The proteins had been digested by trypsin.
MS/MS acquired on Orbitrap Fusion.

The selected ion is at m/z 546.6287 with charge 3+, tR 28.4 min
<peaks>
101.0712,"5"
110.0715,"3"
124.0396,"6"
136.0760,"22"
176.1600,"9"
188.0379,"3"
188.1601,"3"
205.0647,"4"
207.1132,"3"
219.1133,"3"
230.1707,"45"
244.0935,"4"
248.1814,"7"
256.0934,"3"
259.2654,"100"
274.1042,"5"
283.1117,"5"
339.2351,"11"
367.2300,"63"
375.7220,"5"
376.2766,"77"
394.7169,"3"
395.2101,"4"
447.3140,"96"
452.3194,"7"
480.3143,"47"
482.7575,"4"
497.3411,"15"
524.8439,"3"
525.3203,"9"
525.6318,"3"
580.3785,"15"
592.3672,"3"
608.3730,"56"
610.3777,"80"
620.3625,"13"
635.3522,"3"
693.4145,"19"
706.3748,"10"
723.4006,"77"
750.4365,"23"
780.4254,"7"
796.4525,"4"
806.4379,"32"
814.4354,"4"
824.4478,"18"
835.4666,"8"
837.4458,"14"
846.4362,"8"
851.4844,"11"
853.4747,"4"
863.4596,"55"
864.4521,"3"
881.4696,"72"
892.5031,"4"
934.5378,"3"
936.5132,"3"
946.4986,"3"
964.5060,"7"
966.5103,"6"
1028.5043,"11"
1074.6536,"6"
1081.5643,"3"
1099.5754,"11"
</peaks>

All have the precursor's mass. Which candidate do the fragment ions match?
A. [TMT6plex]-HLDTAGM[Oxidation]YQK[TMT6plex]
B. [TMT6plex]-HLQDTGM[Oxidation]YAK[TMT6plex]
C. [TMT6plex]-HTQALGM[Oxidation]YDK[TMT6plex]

The answer is B. Looking at matched b and y ions, we get 5 for A, 11 for B and 2 for C.

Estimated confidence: 99%
Assignments: 447.3140 (y2); 610.3777 (y3); 376.2766 (y1); 723.4006 (b4); 881.4696 (b6); 367.2300 (b1); 608.3730 (b3); 863.4596 (b6-H2O); 480.3143 (b2); 230.1707 (cleaved tag); 806.4379 (b5-H2O); 750.4365 (y5-CH4SO); 136.0760 (imm. Y); 693.4145 (y4-CH4SO); 824.4478 (b5); 580.3785 (a3); 851.4844 (y6-CH4SO); 1028.5043 (b7); 339.2351 (a1); 706.3748 (b4-NH3); 964.5060 (b7-CH4SO); 452.3194 (a2); 966.5103 (y7-CH4SO); 274.1042 (int DTG); 101.0712 (imm. Q); 205.0647 (int GM[Oxidation]); 796.4525 (a5); 814.4354 (y5); 853.4747 (a6); 244.0935 (int QD); 256.0934 (int DTG-H2O); 110.0715 (imm. H); 592.3672 (y3-H2O)